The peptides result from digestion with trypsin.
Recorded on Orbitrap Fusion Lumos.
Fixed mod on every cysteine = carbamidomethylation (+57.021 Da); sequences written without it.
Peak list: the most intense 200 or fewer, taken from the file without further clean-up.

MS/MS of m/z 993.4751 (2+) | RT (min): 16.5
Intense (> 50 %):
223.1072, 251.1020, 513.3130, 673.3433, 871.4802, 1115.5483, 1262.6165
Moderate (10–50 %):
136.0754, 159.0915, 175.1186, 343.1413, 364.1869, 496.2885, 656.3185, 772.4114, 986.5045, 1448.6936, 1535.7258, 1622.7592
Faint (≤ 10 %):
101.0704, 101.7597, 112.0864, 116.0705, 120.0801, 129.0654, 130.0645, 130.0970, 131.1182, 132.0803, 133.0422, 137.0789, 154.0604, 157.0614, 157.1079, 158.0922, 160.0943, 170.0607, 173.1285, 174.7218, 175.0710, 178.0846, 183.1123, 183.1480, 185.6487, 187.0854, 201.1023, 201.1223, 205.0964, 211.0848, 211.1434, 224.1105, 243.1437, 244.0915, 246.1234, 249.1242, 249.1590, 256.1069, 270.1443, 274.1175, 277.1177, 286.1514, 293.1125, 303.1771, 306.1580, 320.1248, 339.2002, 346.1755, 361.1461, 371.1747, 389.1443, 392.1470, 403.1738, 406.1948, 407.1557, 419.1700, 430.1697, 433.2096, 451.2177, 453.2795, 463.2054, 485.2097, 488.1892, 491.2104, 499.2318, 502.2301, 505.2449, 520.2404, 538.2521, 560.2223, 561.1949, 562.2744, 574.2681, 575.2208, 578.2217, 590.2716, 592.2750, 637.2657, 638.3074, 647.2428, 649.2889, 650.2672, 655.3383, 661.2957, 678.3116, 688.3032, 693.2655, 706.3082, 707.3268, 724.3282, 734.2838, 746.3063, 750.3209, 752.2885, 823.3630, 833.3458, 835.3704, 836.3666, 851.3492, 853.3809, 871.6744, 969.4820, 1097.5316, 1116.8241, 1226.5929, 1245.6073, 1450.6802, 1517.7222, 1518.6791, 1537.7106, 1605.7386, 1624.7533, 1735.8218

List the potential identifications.
  SYLSSWFEDVVCPIQR	almost certain

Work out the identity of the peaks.
101.07  imm. Q
112.09  imm. R-NH3
120.08  imm. F
133.04  imm. C(cam)
136.08  imm. Y
137.08  imm. Y iso1
157.06  int SS-H2O
157.11  y(1)-H2O
158.09  y(1)-NH3
159.09  imm. W
160.09  imm. W iso1
173.13  int LS-CO
175.07  int SS
175.12  y(1)
183.11  int LS-H2O
183.15  int PI-CO
201.12  int LS
211.14  int PI
223.11  a(2)
224.11  a(2) iso1
246.12  int SW-CO
249.12  int FE-CO
251.10  b(2)
256.11  int SW-H2O
274.12  int SW
277.12  int FE
286.15  y(2)-NH3
303.18  y(2)
339.20  int PIQ
346.18  b(3)-H2O
364.19  b(3)
371.17  int CPI
392.15  int FED
433.21  b(4)-H2O
451.22  b(4)
491.21  int FEDV
496.29  y(4)-NH3
499.23  int CPIQ
513.31  y(4)
520.24  b(5)-H2O
538.25  b(5)
578.22  int WFED
656.32  y(5)-NH3
673.34  y(5)
724.33  b(6)
772.41  y(6)
853.38  b(7)-H2O
871.48  y(7)
969.48  y(8)-NH3
986.50  y(8)
1097.53  y(9)-H2O
1115.55  y(9)
1262.62  y(10)
1448.69  y(11)
1517.72  y(12)-H2O
1535.73  y(12)
1605.74  y(13)-NH3
1622.76  y(13)

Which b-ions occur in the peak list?
b2, b3, b4, b5 and b6.

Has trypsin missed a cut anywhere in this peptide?
None present.